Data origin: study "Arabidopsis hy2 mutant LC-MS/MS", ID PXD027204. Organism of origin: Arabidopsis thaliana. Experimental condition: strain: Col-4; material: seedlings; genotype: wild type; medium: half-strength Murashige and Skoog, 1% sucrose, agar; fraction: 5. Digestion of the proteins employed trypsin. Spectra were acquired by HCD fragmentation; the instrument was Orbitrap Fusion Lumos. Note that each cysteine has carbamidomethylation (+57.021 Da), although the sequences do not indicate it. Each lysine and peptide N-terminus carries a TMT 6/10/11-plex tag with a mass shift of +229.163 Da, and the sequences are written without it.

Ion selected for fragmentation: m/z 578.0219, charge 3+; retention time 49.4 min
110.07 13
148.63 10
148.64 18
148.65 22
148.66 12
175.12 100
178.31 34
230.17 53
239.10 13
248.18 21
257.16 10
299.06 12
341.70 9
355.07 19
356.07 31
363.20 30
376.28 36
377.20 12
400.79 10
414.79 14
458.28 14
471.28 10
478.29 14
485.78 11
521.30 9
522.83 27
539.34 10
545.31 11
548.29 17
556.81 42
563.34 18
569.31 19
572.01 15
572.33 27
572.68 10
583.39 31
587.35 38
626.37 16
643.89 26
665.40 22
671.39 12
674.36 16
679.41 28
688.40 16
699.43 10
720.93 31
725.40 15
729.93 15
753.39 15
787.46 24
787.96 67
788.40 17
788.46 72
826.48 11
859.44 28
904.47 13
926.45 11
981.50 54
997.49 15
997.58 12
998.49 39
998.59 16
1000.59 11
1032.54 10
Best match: KLQTDELATVR
P(correct): 90%
PTMs: only the fixed ones; Calculated mass: 1731.0296 Da; Share of listed intensity explained: 28%; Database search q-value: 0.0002; Residues whose order the peaks leave open: K1-L2, T4-D5
Peak assignments: 175.12 [y1]; 230.17 [tag ion]; 257.16 [y2-NH3]; 414.79 [b3 2+]; 522.83 [b5 2+]; 572.01 [p-H2O 3+]; 587.35 [b6 2+]; 643.89 [b7 2+]; 679.41 [b8 2+]; 688.40 [y6]; 720.93 [b9-H2O 2+]; 729.93 [b9 2+]; 904.47 [y8]; 1032.54 [y9]